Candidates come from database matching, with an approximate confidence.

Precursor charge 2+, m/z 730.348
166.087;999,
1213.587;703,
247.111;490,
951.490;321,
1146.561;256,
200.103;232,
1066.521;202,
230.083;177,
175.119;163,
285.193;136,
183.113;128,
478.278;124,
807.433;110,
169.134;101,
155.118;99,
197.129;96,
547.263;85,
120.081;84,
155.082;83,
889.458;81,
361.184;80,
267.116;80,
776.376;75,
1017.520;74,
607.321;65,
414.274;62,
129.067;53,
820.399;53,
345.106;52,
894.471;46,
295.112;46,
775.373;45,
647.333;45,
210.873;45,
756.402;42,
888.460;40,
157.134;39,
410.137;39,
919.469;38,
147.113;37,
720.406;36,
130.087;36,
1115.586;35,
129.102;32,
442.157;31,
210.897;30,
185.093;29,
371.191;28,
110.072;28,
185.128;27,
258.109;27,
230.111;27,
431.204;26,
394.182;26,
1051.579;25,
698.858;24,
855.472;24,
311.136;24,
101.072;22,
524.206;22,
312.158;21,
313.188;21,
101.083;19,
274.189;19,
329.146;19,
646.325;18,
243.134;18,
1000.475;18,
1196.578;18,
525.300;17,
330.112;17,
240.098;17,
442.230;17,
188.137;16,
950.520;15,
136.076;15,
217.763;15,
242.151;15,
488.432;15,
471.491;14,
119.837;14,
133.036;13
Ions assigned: {"y1 +R": 175.119, "y2 +V": 274.189, "y4 +GF": 478.278, "y5 +E": 607.321, "y6 +I": 720.406, "y7 +S": 807.433, "y8 +S": 894.471, "y9 +G": 951.490, "y10 +D": 1066.521, "y11 +F": 1213.587, "b2 +VM(+15.99)": 247.111, "b3 +F": 394.182, "b2-CH4SO": 183.113, "M(+15.99)FD internal": 410.137, "imm(F)": 120.081}
Rank 1: VM(+15.99)FDGSSIEGFVR [high, 99%]
Molecular formula: C64H98N16O21S; Theoretical neutral mass: 1458.6813 Da; Explained intensity: 38%; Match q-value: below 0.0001; Protein's organism: Bacillus subtilis

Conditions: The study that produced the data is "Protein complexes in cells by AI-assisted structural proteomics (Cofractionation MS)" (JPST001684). Taxonomy: Bacillus subtilis subsp. subtilis str. 168. Experimental condition: strain: 168. Protease: trypsin. The experiment used Q Exactive as its mass spectrometer.